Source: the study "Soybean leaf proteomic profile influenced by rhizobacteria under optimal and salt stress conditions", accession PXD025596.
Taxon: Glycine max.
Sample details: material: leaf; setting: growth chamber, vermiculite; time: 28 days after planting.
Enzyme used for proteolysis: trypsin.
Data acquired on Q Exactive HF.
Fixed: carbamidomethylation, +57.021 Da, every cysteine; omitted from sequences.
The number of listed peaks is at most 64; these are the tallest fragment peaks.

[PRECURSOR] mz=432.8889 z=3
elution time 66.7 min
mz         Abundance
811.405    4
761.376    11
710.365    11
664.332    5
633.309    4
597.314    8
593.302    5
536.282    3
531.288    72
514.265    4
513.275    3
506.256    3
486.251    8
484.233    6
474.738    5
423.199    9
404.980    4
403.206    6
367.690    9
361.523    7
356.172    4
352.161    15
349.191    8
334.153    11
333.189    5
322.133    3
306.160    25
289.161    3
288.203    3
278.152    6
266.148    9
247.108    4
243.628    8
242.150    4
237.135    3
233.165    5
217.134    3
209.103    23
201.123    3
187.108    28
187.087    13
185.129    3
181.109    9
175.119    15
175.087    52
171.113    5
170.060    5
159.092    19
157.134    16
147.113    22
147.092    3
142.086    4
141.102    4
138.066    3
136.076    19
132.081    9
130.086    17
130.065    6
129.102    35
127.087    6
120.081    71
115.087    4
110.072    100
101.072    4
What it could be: {"DVHAIGAFHAMK": 0.99}
Modifications: none; Precursor error: +0.3 ppm; Matched intensity: 55%; Bonds covered: 10 of 11; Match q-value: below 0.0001; Protein: Cucumisin (LOC100793805, K7M592); Location: 280-291; Species: Glycine max; Observed mass: 1295.645 Da; Order taken from the database: D1-V2
Labelled peaks:
110.072: immonium H
120.081: immonium F
129.102: y1-H2O
187.108: a2
209.103: int(HA)
147.113: y1
130.086: y1-NH3
157.134: int(AI-CO)
352.161: b3
761.376: y7
334.153: b3-H2O
423.199: b4
181.109: int(HA-CO)
243.628: y4²⁺
349.191: y3
486.251: y4
361.523: y10³⁺
278.152: y2
593.302: b6
474.738: b9²⁺
171.113: int(IG)
356.172: int(AFH)
242.150: int(AIG)
811.405: b8
633.309: y5
237.135: int(VH)
185.129: int(AI)
536.282: b5